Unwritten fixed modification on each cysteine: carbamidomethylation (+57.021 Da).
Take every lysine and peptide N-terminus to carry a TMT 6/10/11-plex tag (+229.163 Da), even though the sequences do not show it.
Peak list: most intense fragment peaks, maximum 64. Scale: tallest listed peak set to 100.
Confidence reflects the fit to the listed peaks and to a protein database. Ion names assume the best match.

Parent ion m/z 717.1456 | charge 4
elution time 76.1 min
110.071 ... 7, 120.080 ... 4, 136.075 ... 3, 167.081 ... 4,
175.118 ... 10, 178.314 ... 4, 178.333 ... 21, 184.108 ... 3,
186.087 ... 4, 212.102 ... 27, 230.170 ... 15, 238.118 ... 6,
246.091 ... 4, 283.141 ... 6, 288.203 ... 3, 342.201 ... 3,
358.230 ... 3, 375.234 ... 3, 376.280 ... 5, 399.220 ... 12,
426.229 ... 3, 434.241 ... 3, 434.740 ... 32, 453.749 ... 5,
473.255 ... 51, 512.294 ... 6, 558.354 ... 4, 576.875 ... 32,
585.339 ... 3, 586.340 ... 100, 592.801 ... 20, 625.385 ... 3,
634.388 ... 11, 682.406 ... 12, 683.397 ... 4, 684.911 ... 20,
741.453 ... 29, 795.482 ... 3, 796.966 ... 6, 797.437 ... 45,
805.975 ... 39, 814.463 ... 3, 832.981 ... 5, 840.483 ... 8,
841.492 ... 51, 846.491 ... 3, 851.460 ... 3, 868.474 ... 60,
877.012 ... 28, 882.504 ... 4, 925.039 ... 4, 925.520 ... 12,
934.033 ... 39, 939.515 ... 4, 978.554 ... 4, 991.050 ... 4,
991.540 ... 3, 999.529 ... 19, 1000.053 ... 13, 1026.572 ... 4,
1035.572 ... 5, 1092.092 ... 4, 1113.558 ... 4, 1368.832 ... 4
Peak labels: {"immonium H": 110.071, "y(1)": 175.118, "int(PN-CO)": 184.108, "int(NA)": 186.087, "int(PN)": 212.102, "whole tag": 230.170, "int(MN)": 246.091, "int(PNA)": 283.141, "y(2)": 288.203, "b(1)": 358.230, "y(3)": 375.234, "b(2)": 473.255, "y(4)": 512.294, "y(8)++": 576.875, "b(3)": 586.340, "y(5)": 625.385, "y(9)++": 634.388, "y(6)": 682.406, "b(4)": 683.397, "y(10)++": 684.911, "y(11)++": 741.453, "y(7)": 795.482, "y(12)-H2O++": 796.966, "b(5)": 797.437, "y(12)++": 805.975, "y(13)-NH3++": 832.981, "a(6)": 840.483, "y(13)++": 841.492, "b(6)": 868.474, "y(14)++": 877.012, "y(15)-NH3++": 925.520, "y(15)++": 934.033, "y(16)-NH3++": 991.050, "y(18)++": 1092.092, "b(8)": 1113.558}
Putative peptide: QDLPNAMNAAEITDKLGLHSLR [99%]
Modified residues: only the fixed ones; Molecular formula: C118[13C]8H211N33[15N]2O38S; Mass error: -1.8 ppm; Explained intensity: 76%; Cleavages seen: 21 of 21; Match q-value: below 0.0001; Order not fixed by the main ion series: none

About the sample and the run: This one is from Homo sapiens. Digestion: trypsin. MS2 spectra: HCD, acquired on Orbitrap Fusion Lumos.